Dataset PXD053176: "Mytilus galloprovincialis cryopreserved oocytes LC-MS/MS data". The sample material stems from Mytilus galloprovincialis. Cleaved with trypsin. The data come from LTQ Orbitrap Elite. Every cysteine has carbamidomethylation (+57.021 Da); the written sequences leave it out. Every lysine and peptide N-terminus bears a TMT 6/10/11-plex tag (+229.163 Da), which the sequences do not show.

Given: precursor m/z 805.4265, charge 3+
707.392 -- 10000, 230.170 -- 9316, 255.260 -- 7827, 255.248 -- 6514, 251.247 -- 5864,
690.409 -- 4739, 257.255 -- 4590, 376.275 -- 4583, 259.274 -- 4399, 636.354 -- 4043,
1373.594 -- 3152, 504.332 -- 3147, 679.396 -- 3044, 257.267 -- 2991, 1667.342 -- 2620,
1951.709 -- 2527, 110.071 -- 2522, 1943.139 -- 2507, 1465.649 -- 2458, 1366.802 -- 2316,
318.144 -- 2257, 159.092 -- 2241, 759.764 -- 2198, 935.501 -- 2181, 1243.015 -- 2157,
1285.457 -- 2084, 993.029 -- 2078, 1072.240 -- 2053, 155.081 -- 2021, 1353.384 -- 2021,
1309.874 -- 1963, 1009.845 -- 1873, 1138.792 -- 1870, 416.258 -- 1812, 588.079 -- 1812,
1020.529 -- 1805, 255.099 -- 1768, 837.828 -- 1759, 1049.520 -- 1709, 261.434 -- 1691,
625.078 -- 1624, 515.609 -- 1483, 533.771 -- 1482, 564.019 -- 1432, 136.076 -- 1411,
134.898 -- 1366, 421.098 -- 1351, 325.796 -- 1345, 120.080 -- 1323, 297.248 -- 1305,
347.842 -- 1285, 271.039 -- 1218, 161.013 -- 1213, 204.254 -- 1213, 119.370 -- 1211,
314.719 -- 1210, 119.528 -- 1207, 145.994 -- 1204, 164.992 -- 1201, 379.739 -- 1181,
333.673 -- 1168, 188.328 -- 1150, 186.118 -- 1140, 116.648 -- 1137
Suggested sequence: TFTGAIDTEELPGYWQK [good, 90%]
Calculated mass: 2413.2571 Da
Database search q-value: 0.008
Source protein: Uncharacterized protein (MGAL_10B011842, A0A8B6EKA5)
Taxon: Mytilus galloprovincialis
Neutral mass: 2413.258 Da
Assignments: 120.080: Imm-F; 136.076: Imm-Y; 159.092: Imm-W; 230.170: whole tag; 318.144: internal-PGY; 376.275: y1+; 504.332: y2+; 636.354: b4+; 679.396: a5+; 690.409: y3+; 707.392: b5+; 935.501: b7+